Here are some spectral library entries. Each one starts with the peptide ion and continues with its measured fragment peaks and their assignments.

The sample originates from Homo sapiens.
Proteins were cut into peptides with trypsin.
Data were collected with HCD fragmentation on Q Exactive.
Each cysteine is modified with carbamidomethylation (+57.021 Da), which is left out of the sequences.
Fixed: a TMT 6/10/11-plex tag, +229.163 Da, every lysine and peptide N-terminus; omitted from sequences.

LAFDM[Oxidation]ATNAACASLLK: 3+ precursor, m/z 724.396
120.08 | 7 F immonium
133.04 | 9 C(cam) immonium
186.09 | 7
188.16 | 6
204.08 | 8
230.17 | 78 cleaved tag
232.07 | 12
248.18 | 56
301.10 | 11 internal CAS-H2O
301.24 | 9
315.26 | 6 a1
319.11 | 9 internal CAS
329.24 | 22
343.25 | 14 b1
376.27 | 100 y1
388.73 | 17
392.73 | 10
400.27 | 16
401.74 | 83
414.29 | 23 b2
415.73 | 16
424.25 | 6
443.25 | 29
448.25 | 9
452.26 | 71 y6-NH3++
457.25 | 71
463.31 | 10
466.26 | 49
489.36 | 90 y2
491.76 | 9
500.28 | 11
501.27 | 9
509.28 | 7
514.27 | 59
514.32 | 15
520.33 | 19
523.28 | 90
544.80 | 9
549.79 | 12
550.29 | 14
558.80 | 67
561.36 | 16 b3
571.80 | 6
585.81 | 6
594.32 | 18
602.44 | 37 y3
628.83 | 7
629.34 | 40
631.36 | 11
648.39 | 9 a4
676.39 | 41 b4
689.47 | 57 y4
693.41 | 9
743.39 | 22
760.51 | 46 y5
776.45 | 15
777.43 | 56
814.42 | 8
920.54 | 37 y6
991.58 | 18 y7
1045.55 | 8 b8-CH4SO
1062.62 | 6 y8
1116.59 | 7 b9-CH4SO
1187.62 | 9 b10-CH4SO
Estimated probability: 0.90

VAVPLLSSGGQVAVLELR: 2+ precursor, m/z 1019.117
158.09 | 2 y1-NH3
170.98 | 1
170.99 | 1
171.09 | 1
173.15 | 2
175.12 | 10 y1
176.16 | 2
183.15 | 5 internal PL-CO
186.15 | 1
188.16 | 2
211.14 | 5 internal PL
230.17 | 36 cleaved tag
243.13 | 1 internal LE
271.18 | 2 y2-NH3
288.20 | 15 y2
301.24 | 21 a1
324.23 | 2 internal PLL
328.24 | 2
328.26 | 3
329.24 | 35 b1
356.29 | 1
372.28 | 10 a2
376.28 | 2
399.27 | 1
400.28 | 100 b2
411.79 | 2
417.17 | 1
417.24 | 2 y3
471.35 | 18 a3
473.33 | 1
498.34 | 1
499.34 | 55 b3
530.33 | 3 y4
596.40 | 2 b4
681.48 | 2 a5
700.44 | 3 y6
709.48 | 7 b5
740.39 | 3
799.50 | 2 y7
822.57 | 5 b6
839.46 | 3
909.60 | 2 b7
910.50 | 3
927.56 | 1 y8
984.59 | 1 y9
1009.57 | 2
1010.57 | 2
1041.61 | 4 y10
1128.64 | 4 y11
1215.67 | 11 y12
1238.73 | 2 b11
1328.76 | 6 y13
1441.83 | 3 y14
1442.84 | 3 y14 isotope
1520.87 | 3 y15-H2O
1521.87 | 4 y15-NH3
1538.89 | 56 y15
1637.96 | 5 y16
1709.00 | 10 y17
1808.06 | 1
1809.07 | 3
1879.11 | 1
1880.11 | 6
1881.10 | 8
Estimated probability: 0.99

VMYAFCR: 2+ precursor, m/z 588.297
120.08 | 23 F immonium
133.04 | 8 C(cam) immonium
136.08 | 29 Y immonium
158.09 | 10 y1-NH3
173.15 | 4
175.12 | 34 y1
176.16 | 5
183.15 | 18
188.16 | 7
209.10 | 6
211.14 | 7
230.17 | 74 cleaved tag
235.12 | 18
248.18 | 100
265.12 | 5
271.18 | 4
293.18 | 4
301.24 | 9 a1
303.22 | 6
305.20 | 4
306.16 | 6
318.12 | 10 y2-NH3
329.24 | 14 b1
331.22 | 4
334.18 | 4
365.24 | 17
366.15 | 5 internal MYA
376.28 | 17
391.70 | 12
417.22 | 4
419.24 | 4
432.26 | 6
433.30 | 7
445.26 | 8
450.26 | 7
460.28 | 14 b2
463.31 | 7
465.19 | 5 y3-NH3
472.32 | 12
487.27 | 4
489.29 | 22
521.29 | 9
530.30 | 4
556.33 | 13
558.34 | 5
562.38 | 4
568.30 | 5
574.38 | 11
579.30 | 6 p-H2O++
602.37 | 13
609.38 | 4
623.34 | 15 b3
650.34 | 5
670.40 | 5
694.38 | 21 b4
706.44 | 23
742.36 | 5
769.44 | 4
816.46 | 6
847.36 | 8 y6
946.43 | 5
1017.47 | 4
1018.46 | 15
1021.47 | 14
Estimated probability: 0.98